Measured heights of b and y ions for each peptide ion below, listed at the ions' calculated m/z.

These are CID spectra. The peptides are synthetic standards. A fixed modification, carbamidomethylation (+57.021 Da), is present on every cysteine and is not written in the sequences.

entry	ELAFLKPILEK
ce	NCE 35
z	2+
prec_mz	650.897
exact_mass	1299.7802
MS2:
[243.134:9] b2
[276.155:6] y2
[314.171:11] b3
[351.713:1] b6^2
[364.239:1] y6^2
[389.239:8] y3
[400.239:1] b7^2
[420.781:2] y7^2
[461.239:13] b4
[494.315:33] y8^2
[502.324:2] y4
[513.323:1] b9^2
[529.834:100] y9^2
[574.324:11] b5
[577.845:1] b10^2
[586.376:39] y10^2
[599.376:63] y5
[702.419:3] b6
[727.471:65] y6
[799.471:1] b7
[840.555:60] y7
[912.555:10] b8
[987.624:33] y8
[1025.639:12] b9
[1058.661:29] y9
[1154.682:18] b10
[1171.745:1] y10

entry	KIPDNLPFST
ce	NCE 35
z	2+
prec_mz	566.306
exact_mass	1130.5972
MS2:
[207.098:9] y2
[242.186:29] b2
[339.239:1] b3
[341.200:1] b6^2
[354.166:2] y3
[389.727:2] b7^2
[451.219:92] y4
[454.266:5] b4
[463.261:3] b8^2
[506.777:55] b9^2
[568.309:1] b5
[678.346:3] y6
[681.393:94] b6
[778.446:4] b7
[793.373:3] y7
[890.425:100] y8
[925.514:45] b8
[1003.509:1] y9
[1012.546:22] b9

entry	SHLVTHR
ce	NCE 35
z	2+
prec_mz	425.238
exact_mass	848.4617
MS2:
[175.119:9] y1
[219.129:1] b4^2
[225.098:71] b2
[256.651:1] y4^2
[312.178:5] y2
[313.193:1] y5^2
[338.182:53] b3
[381.722:17] y6^2
[413.226:27] y3
[437.251:10] b4
[512.294:62] y4
[538.298:3] b5
[625.378:100] y5
[675.357:5] b6
[762.437:1] y6

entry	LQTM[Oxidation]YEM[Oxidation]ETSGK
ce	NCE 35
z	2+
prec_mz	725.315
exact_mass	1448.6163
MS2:
[204.134:1] y2
[242.150:12] b2
[291.166:7] y3
[343.198:5] b3
[392.214:8] y4
[399.171:2] y7^2
[480.703:1] y8^2
[490.233:4] b4
[521.257:11] y5
[554.220:1] y9^2
[604.744:45] y10^2
[653.296:7] b5
[668.292:21] y6
[668.773:21] y11^2
[782.339:6] b6
[797.335:16] y7
[929.374:4] b7
[960.398:29] y8
[1058.417:4] b8
[1107.433:22] y9
[1159.465:6] b9
[1208.481:100] y10
[1246.497:8] b10
[1303.518:4] b11
[1336.540:1] y11

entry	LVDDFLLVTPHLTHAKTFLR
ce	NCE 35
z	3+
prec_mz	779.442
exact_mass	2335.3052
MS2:
[288.203:1] y2
[328.187:2] b3
[368.229:1] y6^2
[435.271:1] y3
[443.214:2] b4
[487.283:3] y8^2
[536.319:2] y4
[590.282:9] b5
[612.354:9] y10^2
[660.880:43] y11^2
[664.414:5] y5
[682.385:2] b12^2
[703.366:21] b6
[711.404:67] y12^2
[732.909:4] b13^2
[735.451:5] y6
[760.938:100] y13^2
[801.438:3] b14^2
[816.450:19] b7
[817.480:81] y14^2
[836.956:1] b15^2
[872.510:3] y7
[874.023:29] y15^2
[901.004:1] b16^2
[915.519:14] b8
[947.557:22] y16^2
[951.528:2] b17^2
[973.558:7] y8
[1005.070:13] y17^2
[1016.566:2] b9
[1081.604:2] b19^2
[1086.642:1] y9
[1112.118:2] y19^2
[1113.619:2] b10
[1223.701:1] y10
[1320.754:1] y11
[1363.762:1] b12
[1421.801:1] y12
[1464.810:1] b13
[1520.870:1] y13
[1601.869:1] b14
[1894.106:1] y16

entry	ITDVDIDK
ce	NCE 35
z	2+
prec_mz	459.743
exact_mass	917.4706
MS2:
[147.113:1] y1
[215.139:24] b2
[245.629:1] y4^2
[262.140:2] y2
[330.166:4] b3
[352.677:1] y6^2
[375.224:3] y3
[403.201:2] y7^2
[429.234:2] b4
[490.251:7] y4
[544.261:2] b5
[589.319:8] y5
[657.345:1] b6
[704.346:100] y6
[772.372:2] b7
[805.394:33] y7

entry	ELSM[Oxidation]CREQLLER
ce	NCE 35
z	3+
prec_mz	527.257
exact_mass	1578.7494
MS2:
[175.119:5] y1
[209.126:3] y3^2
[243.134:5] b2
[265.668:7] y4^2
[304.162:14] y2
[329.698:5] y5^2
[330.166:5] b3
[397.170:1] b6^2
[417.246:68] y3
[461.691:6] b7^2
[472.270:33] y7^2
[477.201:9] b4
[530.330:21] y4
[552.285:100] y8^2
[582.263:2] b9^2
[625.803:31] y9^2
[638.805:1] b10^2
[658.388:16] y5
[669.319:71] y10^2
[703.326:7] b11^2
[725.861:3] y11^2
[787.431:8] y6
[793.333:2] b6
[922.376:1] b7

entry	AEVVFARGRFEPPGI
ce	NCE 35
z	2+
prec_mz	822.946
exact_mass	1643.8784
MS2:
[286.176:10] y3
[300.155:4] b3
[383.229:49] y4
[387.219:1] b7^2
[399.224:2] b4
[408.224:1] y7^2
[493.780:12] b9^2
[512.271:1] y5
[514.785:1] y9^2
[546.292:2] b5
[550.304:1] y10^2
[567.314:8] b10^2
[623.838:4] y11^2
[631.836:100] b11^2
[659.340:1] y6
[673.372:2] y12^2
[680.362:5] b12^2
[722.907:79] y13^2
[728.888:2] b13^2
[757.399:8] b14^2
[773.430:8] b7
[787.428:2] y14^2
[815.441:1] y7
[830.452:2] b8
[872.462:12] y8
[986.553:4] b9
[1028.564:1] y9
[1099.601:1] y10
[1133.621:9] b10
[1246.669:18] y11
[1262.664:33] b11
[1345.738:1] y12
[1444.806:1] y13

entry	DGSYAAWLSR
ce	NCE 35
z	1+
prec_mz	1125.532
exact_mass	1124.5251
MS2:
[375.235:1] y3
[423.151:1] b4
[494.188:1] b5
[561.314:1] y4
[565.225:1] b6
[632.352:1] y5
[703.389:1] y6
[751.305:2] b7
[864.389:2] b8
[866.452:1] y7
[951.421:1] b9
[953.484:1] y8
[1010.505:100] y9

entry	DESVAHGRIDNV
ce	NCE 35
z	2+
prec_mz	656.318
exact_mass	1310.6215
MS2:
[232.129:4] y2
[245.077:10] b2
[332.109:8] b3
[337.185:1] y6^2
[347.156:2] y3
[348.651:1] b7^2
[405.714:12] y7^2
[426.702:6] b8^2
[431.177:3] b4
[441.233:6] y8^2
[460.240:3] y4
[483.244:8] b9^2
[490.767:10] y9^2
[502.214:7] b5
[534.283:49] y10^2
[540.757:100] b10^2
[597.779:83] b11^2
[598.805:65] y11^2
[616.341:8] y5
[639.273:33] b6
[673.363:57] y6
[696.295:3] b7
[810.422:63] y7
[852.396:8] b8
[881.459:55] y8
[965.480:11] b9
[980.527:5] y9
[1067.559:5] y10
[1080.507:11] b10
[1194.550:1] b11
[1196.602:1] y11

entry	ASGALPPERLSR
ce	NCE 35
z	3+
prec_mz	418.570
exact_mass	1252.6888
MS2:
[159.076:12] b2
[175.119:1] y1
[188.121:1] y3^2
[216.098:2] b3
[262.151:1] y2
[266.172:1] y4^2
[287.135:9] b4
[330.693:2] y5^2
[375.235:2] y3
[379.219:1] y6^2
[400.219:22] b5
[427.746:88] y7^2
[440.238:1] b9^2
[484.288:45] y8^2
[497.272:6] b6
[519.806:12] y9^2
[531.336:1] y4
[540.296:1] b11^2
[548.317:100] y10^2
[591.833:13] y11^2
[594.325:1] b7
[660.379:1] y5
[723.367:1] b8
[854.484:1] y7
[879.468:1] b9

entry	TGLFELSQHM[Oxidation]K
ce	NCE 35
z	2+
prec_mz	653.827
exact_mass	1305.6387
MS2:
[272.160:29] b3
[294.148:35] y2
[323.652:1] y5^2
[380.195:4] y6^2
[419.229:12] b4
[431.207:31] y3
[444.716:2] y7^2
[507.256:3] b9^2
[518.250:86] y8^2
[548.271:30] b5
[559.266:19] y4
[574.792:46] y9^2
[580.774:3] b10^2
[603.303:24] y10^2
[646.298:100] y5
[661.356:11] b6
[748.388:6] b7
[759.382:89] y6
[876.446:9] b8
[888.424:75] y7
[1013.505:49] b9
[1035.493:46] y8
[1148.577:1] y9
[1160.541:17] b10